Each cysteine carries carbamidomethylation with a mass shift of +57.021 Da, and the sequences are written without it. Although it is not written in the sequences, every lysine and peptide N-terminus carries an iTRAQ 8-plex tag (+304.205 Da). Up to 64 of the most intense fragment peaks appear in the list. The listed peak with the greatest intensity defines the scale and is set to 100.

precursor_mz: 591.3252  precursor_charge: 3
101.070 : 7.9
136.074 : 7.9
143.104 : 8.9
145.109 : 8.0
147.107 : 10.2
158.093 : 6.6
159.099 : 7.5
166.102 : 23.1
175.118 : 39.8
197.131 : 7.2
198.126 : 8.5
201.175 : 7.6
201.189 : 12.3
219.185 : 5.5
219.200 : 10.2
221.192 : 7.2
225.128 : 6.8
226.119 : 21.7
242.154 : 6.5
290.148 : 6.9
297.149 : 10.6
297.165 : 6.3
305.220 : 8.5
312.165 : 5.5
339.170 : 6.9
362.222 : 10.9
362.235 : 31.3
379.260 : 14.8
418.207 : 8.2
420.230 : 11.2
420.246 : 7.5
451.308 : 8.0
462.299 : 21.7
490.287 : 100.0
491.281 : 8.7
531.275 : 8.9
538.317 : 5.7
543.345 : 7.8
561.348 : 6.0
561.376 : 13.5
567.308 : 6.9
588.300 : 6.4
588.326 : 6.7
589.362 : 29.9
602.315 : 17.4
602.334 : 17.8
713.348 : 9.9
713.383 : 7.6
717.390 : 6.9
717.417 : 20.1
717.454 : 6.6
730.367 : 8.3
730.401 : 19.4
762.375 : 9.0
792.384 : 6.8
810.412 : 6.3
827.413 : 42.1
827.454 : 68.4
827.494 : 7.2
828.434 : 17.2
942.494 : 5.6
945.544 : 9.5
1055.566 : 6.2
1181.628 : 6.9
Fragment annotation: 175.118 -> y1+ +R, 290.148 -> y2+ +D, 418.207 -> y3+ +Q, 602.334 -> y5+ +AL, 1055.566 -> y9+, 362.235 -> b1+ +G, 490.287 -> b2+ +Q, 589.362 -> b3+ +V, 717.417 -> b4+ +Q, 945.544 -> b6+ +LD, 158.093 -> y1-NH3+, 713.348 -> y6-NH3+, 810.412 -> y7-NH3+, 462.299 -> a2+, 561.376 -> a3+, 101.070 -> immonium Q
Putative peptide: GQVQLDPQALQDR, very high, 99%
PTMs: only the fixed ones | Molecular formula: C68[13C]7H126N23[15N]O25 | Theoretical neutral mass: 1770.9531 Da | Precursor error: +0.4 ppm | Bonds covered: 9 of 12 | Protein: BCR activator of RhoGEF and GTPase (BCR, A0ABI8AB70) | Location: 1012-1024 | Organism: Felis catus | Measured neutral mass: 1770.954 Da

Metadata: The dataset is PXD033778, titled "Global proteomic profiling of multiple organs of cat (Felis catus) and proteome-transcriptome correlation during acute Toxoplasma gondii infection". Species: Felis catus. Sample details: time: 7 days post-infection. The peptides come from proteins digested with trypsin. Instrument: TripleTOF 5600.